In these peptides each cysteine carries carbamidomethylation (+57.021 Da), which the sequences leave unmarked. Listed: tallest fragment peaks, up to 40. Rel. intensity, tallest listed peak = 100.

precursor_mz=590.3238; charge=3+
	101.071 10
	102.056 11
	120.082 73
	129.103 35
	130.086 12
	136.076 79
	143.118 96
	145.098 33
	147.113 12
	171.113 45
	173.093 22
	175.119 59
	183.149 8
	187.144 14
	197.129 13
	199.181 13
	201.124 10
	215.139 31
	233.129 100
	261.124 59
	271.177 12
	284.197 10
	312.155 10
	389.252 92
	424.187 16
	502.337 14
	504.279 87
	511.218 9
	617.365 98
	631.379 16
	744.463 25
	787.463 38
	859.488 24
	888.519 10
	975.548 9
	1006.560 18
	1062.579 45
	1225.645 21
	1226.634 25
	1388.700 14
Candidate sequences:
- GLLPYYSSTGIIDTLR (secure)
Chemical formula: C81H129N19O25 | Monoisotopic mass: 1767.9407 Da | Precursor error: +5.0 ppm | Matched intensity: 72% | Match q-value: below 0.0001 | Precursor neutral mass: 1767.950 Da
Ion assignments: imm. Y at 136.076 | a2 at 143.118 | b2 at 171.113 | y1 at 175.119 | int(TL-CO) at 187.144 | int(TL-H2O) at 197.129 | int(TL) at 215.139 | int(PY-CO) at 233.129 | int(PY) at 261.124 | y2-NH3 at 271.177 | b3 at 284.197 | y3 at 389.252 | int(PYY) at 424.187 | y4 at 504.279 | int(PYYS) at 511.218 | y5 at 617.365 | y7 at 787.463 | y8 at 888.519 | y9 at 975.548 | y10 at 1062.579 | y11 at 1225.645 | y12 at 1388.700
Probable co-eluting peptide: TAFDIETLLR [z=2] - b2 at 173.093 | y4 at 502.337 | y5 at 631.379 | y6 at 744.463 | y7 at 859.488 | y8 at 1006.560

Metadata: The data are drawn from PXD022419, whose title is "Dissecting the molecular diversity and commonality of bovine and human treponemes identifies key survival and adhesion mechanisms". Sample details: material: cell pellet. Protease: trypsin. Analysis was carried out on Q Exactive.